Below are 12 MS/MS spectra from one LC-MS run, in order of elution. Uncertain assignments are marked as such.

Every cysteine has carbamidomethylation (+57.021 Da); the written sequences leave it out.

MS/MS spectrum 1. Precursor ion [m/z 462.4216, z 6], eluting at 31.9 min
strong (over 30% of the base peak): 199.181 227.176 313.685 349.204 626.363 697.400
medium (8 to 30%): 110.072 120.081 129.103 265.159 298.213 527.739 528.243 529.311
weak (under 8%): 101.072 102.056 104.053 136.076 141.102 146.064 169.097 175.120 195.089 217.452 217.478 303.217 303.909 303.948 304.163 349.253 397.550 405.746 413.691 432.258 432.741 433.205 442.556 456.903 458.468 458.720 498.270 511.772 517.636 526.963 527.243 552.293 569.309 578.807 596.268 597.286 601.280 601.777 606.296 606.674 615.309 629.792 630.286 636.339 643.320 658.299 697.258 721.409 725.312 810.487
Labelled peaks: 529.311 y5; 110.072 Imm-H; 265.159 y5(2+); 397.550 y12(3+); 195.089 b2; 175.120 y1; 432.258 y4; 432.741 y8(2+); 526.963 b15(3+); 511.772 y10(2+); 721.409 b14(2+); 606.674 b18(3+); 101.072 Imm-Q
Proposed sequence: GHSAQIAKPIRPGQHPAASPTHPGTVR picked at isotope +1
Estimated confidence: tentative

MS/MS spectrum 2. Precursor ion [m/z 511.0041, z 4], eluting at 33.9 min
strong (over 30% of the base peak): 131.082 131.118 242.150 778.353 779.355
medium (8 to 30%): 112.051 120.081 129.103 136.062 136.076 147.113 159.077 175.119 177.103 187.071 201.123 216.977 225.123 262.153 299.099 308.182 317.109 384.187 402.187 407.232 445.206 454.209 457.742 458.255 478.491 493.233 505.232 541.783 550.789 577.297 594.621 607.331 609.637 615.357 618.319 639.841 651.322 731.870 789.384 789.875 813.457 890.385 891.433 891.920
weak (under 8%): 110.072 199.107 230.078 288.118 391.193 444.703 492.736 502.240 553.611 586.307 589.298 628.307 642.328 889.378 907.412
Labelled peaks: 131.082 a2; 129.103 y1-H2O; 159.077 b2; 789.384 y13(2+); 120.081 Imm-F; 594.621 y15(3+); 891.433 y15(2+); 147.113 y1; 136.076 Imm-Y; 577.297 y10-H2O(2+); 731.870 y12(2+); 651.322 y17(3+); 628.307 y5; 110.072 Imm-H; 586.307 y10(2+)
Proposed sequence: SAVGFDYQGKTEKHESQK picked at isotope +2
Estimated confidence: fairly confident

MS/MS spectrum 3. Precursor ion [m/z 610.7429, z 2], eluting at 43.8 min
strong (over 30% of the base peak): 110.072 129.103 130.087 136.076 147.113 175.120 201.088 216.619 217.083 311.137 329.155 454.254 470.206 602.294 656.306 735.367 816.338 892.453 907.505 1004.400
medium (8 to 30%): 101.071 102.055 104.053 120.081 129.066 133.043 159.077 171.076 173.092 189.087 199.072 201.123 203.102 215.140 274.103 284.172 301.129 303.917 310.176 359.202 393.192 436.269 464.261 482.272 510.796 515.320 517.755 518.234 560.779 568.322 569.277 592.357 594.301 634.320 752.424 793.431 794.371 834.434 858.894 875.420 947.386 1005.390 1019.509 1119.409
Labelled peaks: 816.338 y6; 129.103 y1-H2O; 656.306 y5; 470.206 y3; 1004.400 y8; 147.113 y1; 217.083 b2; 136.076 Imm-Y; 130.087 y1-NH3; 133.043 Imm-C(cam); 274.103 b3; 104.053 Imm-M; 310.176 y2; 199.072 b2-H2O; 947.386 y7; 189.087 a2; 569.277 y4
Proposed sequence: TN(deam)GMCSVCYK
Estimated confidence: confident

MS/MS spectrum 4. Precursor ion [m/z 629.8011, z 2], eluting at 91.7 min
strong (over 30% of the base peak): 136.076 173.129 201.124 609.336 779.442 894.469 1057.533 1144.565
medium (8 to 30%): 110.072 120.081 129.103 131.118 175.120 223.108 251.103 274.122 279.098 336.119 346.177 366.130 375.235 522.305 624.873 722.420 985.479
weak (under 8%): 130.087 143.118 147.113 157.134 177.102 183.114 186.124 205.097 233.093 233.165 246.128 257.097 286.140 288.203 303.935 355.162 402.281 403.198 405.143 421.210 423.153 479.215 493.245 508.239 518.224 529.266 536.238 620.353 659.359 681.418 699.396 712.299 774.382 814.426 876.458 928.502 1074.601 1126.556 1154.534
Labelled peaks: 985.479 y8; 129.103 y1-H2O; 120.081 Imm-F; 274.122 b2; 147.113 y1; 493.245 y8(2+); 774.382 y6; 130.087 y1-NH3; 246.128 a2; 659.359 y5
Proposed sequence: ICPNN(deam)FFAFK
Estimated confidence: tentative

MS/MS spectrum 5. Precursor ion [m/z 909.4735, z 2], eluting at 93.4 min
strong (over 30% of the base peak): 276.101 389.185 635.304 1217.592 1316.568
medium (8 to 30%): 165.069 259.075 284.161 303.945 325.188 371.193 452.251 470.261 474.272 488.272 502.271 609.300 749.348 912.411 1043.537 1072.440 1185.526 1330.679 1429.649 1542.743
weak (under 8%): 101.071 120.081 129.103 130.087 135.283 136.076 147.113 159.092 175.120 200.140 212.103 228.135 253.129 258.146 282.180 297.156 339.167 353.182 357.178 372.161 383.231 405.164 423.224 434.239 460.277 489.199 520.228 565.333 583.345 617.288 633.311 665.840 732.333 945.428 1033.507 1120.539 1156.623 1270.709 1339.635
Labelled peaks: 1217.592 y10; 470.261 b5-H2O; 609.300 y10(2+); 371.193 b4-H2O; 1330.679 y11; 284.161 b3-H2O; 488.272 b5; 583.345 b6-H2O; 175.120 y1; 159.092 Imm-W; 732.333 y5-NH3; 665.840 y11(2+); 1120.539 y9; 101.071 Imm-Q; 357.178 int(IQD); 1033.507 y8; 460.277 a5
Proposed sequence: STLSVIPSGVQW(diox)IQDR
Estimated confidence: doubtful

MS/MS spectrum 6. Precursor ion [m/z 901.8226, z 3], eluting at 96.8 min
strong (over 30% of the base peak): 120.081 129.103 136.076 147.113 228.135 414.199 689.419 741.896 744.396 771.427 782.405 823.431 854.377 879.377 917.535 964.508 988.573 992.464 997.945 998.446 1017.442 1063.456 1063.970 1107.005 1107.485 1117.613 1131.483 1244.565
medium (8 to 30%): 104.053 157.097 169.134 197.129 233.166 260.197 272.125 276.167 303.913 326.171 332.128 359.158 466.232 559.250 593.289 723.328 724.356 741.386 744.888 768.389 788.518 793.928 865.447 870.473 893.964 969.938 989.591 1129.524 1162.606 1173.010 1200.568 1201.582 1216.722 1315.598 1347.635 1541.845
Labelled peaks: 1117.613 y11; 964.508 b9; 689.419 y7; 988.573 y10; 129.103 y1-H2O; 917.535 y9; 744.396 b14(2+); 771.427 y15(2+); 147.113 y1; 1162.606 b11; 893.964 b17(2+); 768.389 b7; 197.129 b2; 326.171 int(PDL); 870.473 y17(2+); 793.928 b15(2+); 260.197 y2; 865.447 b8; 169.134 a2; 1541.845 y15
Proposed sequence: VPGEEKQPVPTPDLVEAEVGSTALLK
Estimated confidence: fairly confident

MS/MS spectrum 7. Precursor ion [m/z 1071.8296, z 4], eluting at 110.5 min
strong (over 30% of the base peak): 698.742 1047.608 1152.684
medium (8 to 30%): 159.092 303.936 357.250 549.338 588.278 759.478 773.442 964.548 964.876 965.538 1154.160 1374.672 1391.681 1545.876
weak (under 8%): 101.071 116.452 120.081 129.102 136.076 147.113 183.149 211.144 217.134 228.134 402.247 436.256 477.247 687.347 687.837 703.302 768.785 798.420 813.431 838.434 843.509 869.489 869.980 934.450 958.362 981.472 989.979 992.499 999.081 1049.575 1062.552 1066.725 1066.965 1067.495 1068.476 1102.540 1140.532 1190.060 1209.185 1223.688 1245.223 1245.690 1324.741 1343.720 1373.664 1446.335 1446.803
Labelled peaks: 1047.608 y19(2+); 1152.684 y21(2+); 698.742 y19(3+); 964.876 y27(3+)+i; 1391.681 b13; 588.278 int(PFGTGQ); 357.250 y3; 1545.876 y14; 773.442 y14(2+); 964.548 y27(3+); 549.338 int(PPLQI); 1374.672 b13-H2O+i; 120.081 Imm-F; 129.102 y1-H2O; 989.979 b19(2+); 183.149 int(PL-CO); 981.472 b19-NH3(2+); 436.256 int(QPLP); 1373.664 b13-H2O; 768.785 y21(3+); 101.071 a1; 1245.223 y23(2+); 228.134 b2; 992.499 b9; 147.113 y1; 211.144 int(PL); 687.837 b13-NH3(2+); 999.081 y18(2+)
Proposed sequence: QVDKLSSSFGNLDPFGTGQPLPPLQIPQQSAQHSIVLPLK picked at isotope +2
Estimated confidence: fairly confident

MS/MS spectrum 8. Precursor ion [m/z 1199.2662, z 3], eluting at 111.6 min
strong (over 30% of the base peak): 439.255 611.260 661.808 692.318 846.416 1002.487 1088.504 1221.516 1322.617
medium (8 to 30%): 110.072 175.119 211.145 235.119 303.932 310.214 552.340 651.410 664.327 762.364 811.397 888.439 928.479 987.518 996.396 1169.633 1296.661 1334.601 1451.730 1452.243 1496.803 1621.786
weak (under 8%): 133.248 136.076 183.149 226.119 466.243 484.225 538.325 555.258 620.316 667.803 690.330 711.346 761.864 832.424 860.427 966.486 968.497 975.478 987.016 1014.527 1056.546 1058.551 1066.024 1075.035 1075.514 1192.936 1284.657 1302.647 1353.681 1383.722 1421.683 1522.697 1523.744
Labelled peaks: 1221.516 y12; 611.260 y12(2+); 846.416 b7; 439.255 int(PIID); 175.119 y1; 1334.601 y13; 996.396 y10; 1496.803 b13; 651.410 int(PIIDVI); 928.479 b17(2+); 310.214 int(VPI); 1169.633 b10; 1056.546 b9; 538.325 int(PIIDV); 136.076 Imm-Y; 466.243 y4; 1284.657 b11; 667.803 y13(2+); 1192.936 precursor-H2O(3+); 1383.722 b12; 1066.024 b19-NH3(2+)
Proposed sequence: DRTICTVPIIDVISGNTYEIIPQGGGDEDGYAR picked at isotope +1
Estimated confidence: fairly confident
Other candidates: DRTICTVPIIDVISGN(deam)TYEIIPQGGGDEDGYAR (doubtful)
The 1 Da shift has two readings: isotope or deamidation.

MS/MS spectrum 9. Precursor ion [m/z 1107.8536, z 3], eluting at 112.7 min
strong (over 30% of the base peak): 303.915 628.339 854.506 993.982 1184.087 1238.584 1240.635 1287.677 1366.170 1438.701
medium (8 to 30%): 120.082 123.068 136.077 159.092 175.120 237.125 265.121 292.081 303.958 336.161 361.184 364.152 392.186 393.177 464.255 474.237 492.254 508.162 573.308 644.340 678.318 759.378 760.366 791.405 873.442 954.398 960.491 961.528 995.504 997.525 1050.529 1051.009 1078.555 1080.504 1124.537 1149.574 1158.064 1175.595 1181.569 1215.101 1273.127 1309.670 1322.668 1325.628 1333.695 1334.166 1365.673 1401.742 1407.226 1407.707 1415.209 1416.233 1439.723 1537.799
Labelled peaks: 1184.087 y21(2+); 1287.677 y11; 1240.635 y22(2+); 1333.695 y23(2+); 292.081 b2; 175.120 y1; 136.077 Imm-Y; 120.082 Imm-F; 1407.226 y24(2+); 954.398 b7; 644.340 y11(2+); 364.152 int(SEF); 1175.595 y21-NH3(2+); 159.092 Imm-W; 508.162 b4
Proposed sequence: MCSEFWLPDTFGYSAQLPQIMQGCGIKR picked at isotope +1
Estimated confidence: tentative

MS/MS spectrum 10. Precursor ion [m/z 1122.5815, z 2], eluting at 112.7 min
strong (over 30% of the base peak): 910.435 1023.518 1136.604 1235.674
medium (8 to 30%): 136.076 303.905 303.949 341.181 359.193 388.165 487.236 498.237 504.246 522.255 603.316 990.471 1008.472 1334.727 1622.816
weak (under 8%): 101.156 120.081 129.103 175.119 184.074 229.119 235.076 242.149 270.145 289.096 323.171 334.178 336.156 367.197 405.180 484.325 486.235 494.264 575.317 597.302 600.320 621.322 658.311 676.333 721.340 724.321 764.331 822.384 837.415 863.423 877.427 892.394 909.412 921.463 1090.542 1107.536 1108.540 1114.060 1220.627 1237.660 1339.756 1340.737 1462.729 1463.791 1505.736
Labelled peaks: 910.435 y8; 1235.674 y11; 1023.518 y9; 1136.604 y10; 504.246 b5-H2O; 341.181 b4-H2O; 388.165 int(VCQ); 1622.816 y14; 1334.727 y12; 1008.472 b9; 603.316 b6-H2O; 990.471 b9-H2O; 359.193 b4; 487.236 int(VCQV); 522.255 b5; 498.237 y4; 136.076 Imm-Y; 621.322 b6; 597.302 y5; 336.156 int(TAY); 367.197 y3; 1108.540 b10+i; 129.103 y1-H2O; 289.096 int(CQ); 270.145 b3-H2O; 892.394 b8-NH3; 1090.542 b10-NH3; 1220.627 b11; 909.412 b8; 1107.536 b10; 229.119 int(EV)
Proposed sequence: SVTAYVCQVVIIPSEVMGYK picked at isotope +1
Estimated confidence: confident

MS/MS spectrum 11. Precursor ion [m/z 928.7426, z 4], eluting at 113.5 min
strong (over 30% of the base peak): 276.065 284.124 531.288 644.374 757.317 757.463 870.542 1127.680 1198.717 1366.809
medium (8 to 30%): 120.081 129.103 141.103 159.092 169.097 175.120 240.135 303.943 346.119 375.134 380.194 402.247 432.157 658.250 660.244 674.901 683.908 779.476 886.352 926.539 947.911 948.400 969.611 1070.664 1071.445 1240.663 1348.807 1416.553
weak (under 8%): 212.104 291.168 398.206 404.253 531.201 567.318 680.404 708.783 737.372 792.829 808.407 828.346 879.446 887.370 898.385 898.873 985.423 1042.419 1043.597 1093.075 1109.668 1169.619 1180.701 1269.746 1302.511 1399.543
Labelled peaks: 159.092 Imm-W; 1240.663 y11; 129.103 y1-H2O; 120.081 Imm-F; 926.539 y8; 779.476 y7; 1169.619 y10; 567.318 y5; 1093.075 b21(2+); 291.168 y3; 680.404 y6; 404.253 y4
Proposed sequence: AFTSISLYMKPPPKPAEPTGAWVADQFVLYLGSK picked at isotope +2
Estimated confidence: fairly confident

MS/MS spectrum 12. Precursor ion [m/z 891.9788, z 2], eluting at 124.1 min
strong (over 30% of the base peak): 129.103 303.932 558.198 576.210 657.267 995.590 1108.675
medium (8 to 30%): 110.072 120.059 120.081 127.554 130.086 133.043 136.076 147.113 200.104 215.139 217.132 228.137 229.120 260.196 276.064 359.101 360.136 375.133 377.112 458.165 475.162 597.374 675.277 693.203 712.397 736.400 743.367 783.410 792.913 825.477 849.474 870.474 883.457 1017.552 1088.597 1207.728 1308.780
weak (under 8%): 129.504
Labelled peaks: 995.590 y9; 1108.675 y10; 657.267 b6-H2O; 558.198 b5-H2O; 129.103 y1-H2O; 576.210 b5; 825.477 y7; 712.397 y6; 1207.728 y11; 276.064 int(CD); 147.113 y1; 359.101 int(CDT-H2O); 597.374 y5; 260.196 y2; 360.136 b3; 675.277 b6; 133.043 Imm-C(cam); 130.086 y1-NH3; 377.112 int(CDT); 475.162 b4; 1308.780 y12; 200.104 b2; 783.410 y14-H2O(2+); 883.457 precursor-NH3(2+); 375.133 int(VCD); 110.072 Imm-H; 229.120 int(LD)
Proposed sequence: (carb)-GVCDTVLGLLDSHLIK
Estimated confidence: fairly confident

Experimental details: The sample is from Mus musculus. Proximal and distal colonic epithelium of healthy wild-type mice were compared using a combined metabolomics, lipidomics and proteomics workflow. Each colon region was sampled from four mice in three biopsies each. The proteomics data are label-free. The sample: genotype: wild type; health: healthy. Cleaved with trypsin. The instrument was Q Exactive HF-X, and the fragmentation method was HCD.